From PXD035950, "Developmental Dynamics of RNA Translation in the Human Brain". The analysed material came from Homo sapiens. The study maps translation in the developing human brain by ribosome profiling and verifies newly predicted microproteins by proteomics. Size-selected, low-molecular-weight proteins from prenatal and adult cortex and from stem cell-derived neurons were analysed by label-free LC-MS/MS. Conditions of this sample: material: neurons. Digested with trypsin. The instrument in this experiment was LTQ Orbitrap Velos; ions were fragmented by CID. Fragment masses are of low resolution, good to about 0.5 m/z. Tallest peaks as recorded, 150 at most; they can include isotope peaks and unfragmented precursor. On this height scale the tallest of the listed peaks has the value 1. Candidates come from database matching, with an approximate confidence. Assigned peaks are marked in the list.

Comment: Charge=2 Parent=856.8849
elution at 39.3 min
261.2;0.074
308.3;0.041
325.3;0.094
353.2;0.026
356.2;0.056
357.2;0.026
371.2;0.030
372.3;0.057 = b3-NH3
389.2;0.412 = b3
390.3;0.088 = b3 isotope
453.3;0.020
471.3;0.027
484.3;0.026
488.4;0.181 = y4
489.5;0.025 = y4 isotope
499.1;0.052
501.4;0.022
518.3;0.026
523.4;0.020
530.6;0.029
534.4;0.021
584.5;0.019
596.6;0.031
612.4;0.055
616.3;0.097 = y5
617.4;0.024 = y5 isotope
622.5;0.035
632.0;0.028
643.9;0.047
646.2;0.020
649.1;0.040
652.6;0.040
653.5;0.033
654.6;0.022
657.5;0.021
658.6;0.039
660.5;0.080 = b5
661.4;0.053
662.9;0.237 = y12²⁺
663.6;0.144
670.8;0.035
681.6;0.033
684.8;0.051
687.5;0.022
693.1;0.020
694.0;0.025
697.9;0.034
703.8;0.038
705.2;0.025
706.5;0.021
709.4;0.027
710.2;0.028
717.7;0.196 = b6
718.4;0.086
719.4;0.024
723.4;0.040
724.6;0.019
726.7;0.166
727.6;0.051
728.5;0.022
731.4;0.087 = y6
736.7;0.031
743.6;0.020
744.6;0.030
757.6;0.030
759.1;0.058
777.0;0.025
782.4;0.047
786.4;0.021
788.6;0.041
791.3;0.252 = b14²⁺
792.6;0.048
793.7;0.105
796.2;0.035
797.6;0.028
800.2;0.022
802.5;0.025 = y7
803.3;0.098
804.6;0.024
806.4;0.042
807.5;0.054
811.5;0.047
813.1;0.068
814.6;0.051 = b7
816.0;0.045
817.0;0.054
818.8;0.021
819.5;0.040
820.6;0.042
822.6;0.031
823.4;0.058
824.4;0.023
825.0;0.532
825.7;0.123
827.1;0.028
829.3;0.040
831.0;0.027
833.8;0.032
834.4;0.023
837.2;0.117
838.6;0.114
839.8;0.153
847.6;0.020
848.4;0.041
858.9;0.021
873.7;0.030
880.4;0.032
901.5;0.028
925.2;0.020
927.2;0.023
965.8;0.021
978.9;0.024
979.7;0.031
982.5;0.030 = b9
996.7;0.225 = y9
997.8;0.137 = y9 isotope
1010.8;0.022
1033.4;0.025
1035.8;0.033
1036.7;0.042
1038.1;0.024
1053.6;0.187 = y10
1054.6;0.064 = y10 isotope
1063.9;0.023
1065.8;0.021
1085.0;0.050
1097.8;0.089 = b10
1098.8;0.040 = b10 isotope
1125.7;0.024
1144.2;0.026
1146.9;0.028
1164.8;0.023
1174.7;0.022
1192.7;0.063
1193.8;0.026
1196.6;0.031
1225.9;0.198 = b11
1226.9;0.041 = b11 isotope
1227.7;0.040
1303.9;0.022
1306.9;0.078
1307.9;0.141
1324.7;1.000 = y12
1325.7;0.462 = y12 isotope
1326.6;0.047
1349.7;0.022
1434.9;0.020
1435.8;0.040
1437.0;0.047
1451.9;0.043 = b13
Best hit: M[Oxidation]LQPC[Propionamide]GPPADKPEEN
Estimated confidence: firm
Modifications: oxidation on M1 and propionamide on C5 | Chemical formula: C71H113N19O26S2 | Backbone bonds with an ion: 10 of 14 | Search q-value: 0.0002 | Order not shown by the fragments: M1-Q3, P4-C5, P12-E13